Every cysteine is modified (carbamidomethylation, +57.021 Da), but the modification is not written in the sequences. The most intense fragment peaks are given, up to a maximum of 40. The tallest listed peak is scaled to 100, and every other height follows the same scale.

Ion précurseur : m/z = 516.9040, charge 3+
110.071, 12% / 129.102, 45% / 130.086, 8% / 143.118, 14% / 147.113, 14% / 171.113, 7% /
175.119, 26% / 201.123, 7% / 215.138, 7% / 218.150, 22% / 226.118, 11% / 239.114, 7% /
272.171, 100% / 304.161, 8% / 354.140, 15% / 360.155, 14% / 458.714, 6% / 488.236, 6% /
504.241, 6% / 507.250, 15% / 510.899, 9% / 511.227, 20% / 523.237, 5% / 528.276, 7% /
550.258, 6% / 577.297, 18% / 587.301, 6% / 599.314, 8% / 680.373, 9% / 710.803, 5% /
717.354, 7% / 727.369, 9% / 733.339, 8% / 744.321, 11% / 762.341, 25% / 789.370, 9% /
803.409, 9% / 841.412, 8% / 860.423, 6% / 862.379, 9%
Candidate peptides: {"KIQHELEEAEER and a calcium ion in place of two protons (+37.947 Da), position not fixed by the fragments": 0.45, "KLQHELEEAEER and a calcium ion in place of two protons (+37.947 Da), position not fixed by the fragments": 0.45}
Mass alone cannot separate the I and L versions.
Neutral mass: 1547.690 Da
Peaks accounted for (top candidate): 175.119 is y1; 304.161 is y2; 504.241 is y4; 710.803 is y11++; 458.714 is b7++; 523.237 is b8++; 744.321 is y6-H2O; 510.899 is p-H2O+++; 511.227 is p-NH3+++; 110.071 is imm H

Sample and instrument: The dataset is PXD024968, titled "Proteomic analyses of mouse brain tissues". Species sampled: Mus musculus. Enzyme: trypsin. Mass spectrometer Q Exactive HF, fragmentation HCD.